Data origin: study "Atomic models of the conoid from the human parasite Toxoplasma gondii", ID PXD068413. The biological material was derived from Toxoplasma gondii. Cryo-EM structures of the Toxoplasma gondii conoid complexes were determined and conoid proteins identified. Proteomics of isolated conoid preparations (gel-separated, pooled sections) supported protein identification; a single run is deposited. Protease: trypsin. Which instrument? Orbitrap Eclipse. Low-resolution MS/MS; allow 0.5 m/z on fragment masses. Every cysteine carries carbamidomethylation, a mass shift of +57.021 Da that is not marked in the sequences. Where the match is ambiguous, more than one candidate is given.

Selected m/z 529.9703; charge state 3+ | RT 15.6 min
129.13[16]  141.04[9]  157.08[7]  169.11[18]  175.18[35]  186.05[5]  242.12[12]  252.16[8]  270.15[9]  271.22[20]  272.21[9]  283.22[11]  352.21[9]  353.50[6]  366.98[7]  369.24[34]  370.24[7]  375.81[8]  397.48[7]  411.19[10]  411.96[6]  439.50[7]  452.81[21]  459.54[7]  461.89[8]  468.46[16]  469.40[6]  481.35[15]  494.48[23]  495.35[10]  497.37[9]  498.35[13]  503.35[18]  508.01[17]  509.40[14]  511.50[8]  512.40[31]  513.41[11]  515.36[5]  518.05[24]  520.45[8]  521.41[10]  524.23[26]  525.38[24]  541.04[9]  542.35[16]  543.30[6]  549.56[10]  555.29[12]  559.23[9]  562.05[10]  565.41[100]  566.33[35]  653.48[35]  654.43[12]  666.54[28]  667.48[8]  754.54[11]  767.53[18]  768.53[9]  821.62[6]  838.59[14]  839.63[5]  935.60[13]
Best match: RPEAAKPATTPVPPR
Estimated confidence: 0.99
Calculated monoisotopic mass: 1586.8893 Da
Error: -0.1 ppm
Intensity explained: 53%
Backbone bonds with an ion: 7 of 14
Protein match: Uncharacterized protein (TGME49_257300, S8GBP5)
Residues: 211-225
Peak labels: a1 = 129.13; y1 = 175.18; y5++ = 283.22; b7-H2O++ = 366.98; y3 = 369.24; y3 iso1 = 370.24; b9-H2O++ = 452.81; y9-H2O++ = 459.54; b9++ = 461.89; y4 or y9++ = 468.46; a5 = 497.37; b10-H2O++ = 503.35; b10++ = 512.40; y5 = 565.41; y5 iso1 = 566.33; b6 = 653.48; b6 iso1 = 654.43; y6 = 666.54; y6 iso1 = 667.48; y7 = 767.53; y7 iso1 = 768.53; b8 = 821.62; y8 = 838.59; y8 iso1 = 839.63; y9 = 935.60